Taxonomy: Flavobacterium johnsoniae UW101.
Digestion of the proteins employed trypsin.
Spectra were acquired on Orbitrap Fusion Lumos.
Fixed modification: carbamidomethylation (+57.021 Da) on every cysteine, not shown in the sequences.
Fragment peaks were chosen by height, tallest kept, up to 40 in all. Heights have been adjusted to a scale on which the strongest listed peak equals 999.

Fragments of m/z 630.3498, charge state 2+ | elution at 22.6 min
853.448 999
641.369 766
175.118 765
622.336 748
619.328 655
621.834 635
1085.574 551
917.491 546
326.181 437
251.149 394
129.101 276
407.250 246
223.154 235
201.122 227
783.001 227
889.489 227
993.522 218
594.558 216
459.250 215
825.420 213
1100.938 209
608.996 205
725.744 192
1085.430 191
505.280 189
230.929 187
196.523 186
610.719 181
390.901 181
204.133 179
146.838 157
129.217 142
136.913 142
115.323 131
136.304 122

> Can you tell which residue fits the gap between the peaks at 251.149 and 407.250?
The gap equals 156.101 and corresponds to arginine (R), which has a residue mass of 156.101.

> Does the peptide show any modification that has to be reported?
No reportable modification.

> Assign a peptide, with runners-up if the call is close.
1. HLRPDNIAPAR, probability 99%

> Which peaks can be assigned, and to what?
853.448 = y8, 641.369 = y6, 175.118 = y1, 622.336 = precursor-NH3++ isotope, 619.328 = b5, 621.834 = precursor-NH3++, 1085.574 = b10, 917.491 = b8, 326.181 = y3-NH3, 251.149 = b2, 407.250 = b3, 223.154 = a2, 459.250 = b8++, 505.280 = y9++

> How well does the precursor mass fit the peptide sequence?
Calculated m/z: 630.3520; error: -3.5 ppm.

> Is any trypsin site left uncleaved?
None were missed.

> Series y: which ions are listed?
y1, y6, y8 and y9.